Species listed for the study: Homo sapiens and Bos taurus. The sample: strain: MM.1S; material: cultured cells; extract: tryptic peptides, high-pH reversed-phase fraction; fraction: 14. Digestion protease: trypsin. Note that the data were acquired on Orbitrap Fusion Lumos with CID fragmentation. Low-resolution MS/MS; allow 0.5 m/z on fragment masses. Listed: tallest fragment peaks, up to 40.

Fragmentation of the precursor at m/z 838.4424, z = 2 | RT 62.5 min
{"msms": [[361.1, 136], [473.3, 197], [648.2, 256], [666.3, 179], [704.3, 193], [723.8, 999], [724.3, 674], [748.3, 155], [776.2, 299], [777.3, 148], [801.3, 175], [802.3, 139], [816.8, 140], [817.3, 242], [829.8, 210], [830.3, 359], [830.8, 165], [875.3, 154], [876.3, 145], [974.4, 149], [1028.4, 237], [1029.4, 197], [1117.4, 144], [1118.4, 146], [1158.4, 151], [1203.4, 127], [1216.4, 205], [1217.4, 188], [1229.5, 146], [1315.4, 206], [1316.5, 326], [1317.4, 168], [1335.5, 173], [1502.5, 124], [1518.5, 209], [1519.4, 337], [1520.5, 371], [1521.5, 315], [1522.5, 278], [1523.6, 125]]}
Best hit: [TMT6plex]-MSAEQVQNVWVR
Match confidence: 0.99
Runners-up: none in contention
Mods: a TMT 6/10/11-plex tag on the N-terminus
Chemical formula: C70[13C]4H119N20[15N]O21S
Monoisotopic mass: 1674.8715 Da
Matched intensity: 31%
Taxon: Bos taurus
Residues whose order the peaks leave open: S2-E4, Q7-N8, W10-R12
Fragment annotation: b1 361.1, b4 648.2, a5 748.3, b5 776.2, b5 isotope 777.3, y6 801.3, precursor-NH3²⁺ 830.3, b6 875.3, y8 1028.4, y8 isotope 1029.4, b8 1117.4, b9 1216.4, b9 isotope 1217.4, y11 1315.4